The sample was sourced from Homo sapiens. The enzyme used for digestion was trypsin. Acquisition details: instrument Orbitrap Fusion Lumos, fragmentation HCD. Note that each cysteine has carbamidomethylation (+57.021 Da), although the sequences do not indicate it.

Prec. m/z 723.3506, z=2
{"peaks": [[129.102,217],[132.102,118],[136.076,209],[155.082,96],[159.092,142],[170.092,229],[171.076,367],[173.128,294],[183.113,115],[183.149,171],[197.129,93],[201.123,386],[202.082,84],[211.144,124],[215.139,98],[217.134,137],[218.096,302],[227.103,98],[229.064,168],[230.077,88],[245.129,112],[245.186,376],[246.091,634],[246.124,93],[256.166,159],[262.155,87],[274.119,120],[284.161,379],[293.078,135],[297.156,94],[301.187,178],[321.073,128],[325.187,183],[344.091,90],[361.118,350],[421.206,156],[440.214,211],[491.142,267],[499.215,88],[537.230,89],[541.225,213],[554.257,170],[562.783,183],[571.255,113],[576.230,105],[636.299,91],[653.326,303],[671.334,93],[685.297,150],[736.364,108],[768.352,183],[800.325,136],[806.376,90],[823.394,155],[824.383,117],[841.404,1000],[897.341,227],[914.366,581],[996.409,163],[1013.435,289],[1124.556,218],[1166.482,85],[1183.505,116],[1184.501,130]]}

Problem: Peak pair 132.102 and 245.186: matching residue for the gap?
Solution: The two peaks differ by 113.084; this matches leucine or isoleucine (L/I), residue mass 113.084.

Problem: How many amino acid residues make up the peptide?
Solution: It has 13 residues.

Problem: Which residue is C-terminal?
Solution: That is leucine or isoleucine (L/I).

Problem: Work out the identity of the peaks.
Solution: 246.09 b2, 914.37 b8, 245.19 y2, 361.12 b3, 653.33 int(PLNDNV), 218.10 a2, 1013.44 b9, 897.34 b8-NH3, 440.21 int(DPLN), 325.19 int(PLN), 554.26 int(PLNDN), 229.06 b2-NH3, 996.41 b9-NH3, 685.30 b6, 800.33 b7, 1184.50 b11-H2O iso1, 132.10 y1, 1183.51 b11-H2O, 571.26 b5, 344.09 b3-NH3

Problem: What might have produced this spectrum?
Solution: NMDPLNDNVTSLL, 99%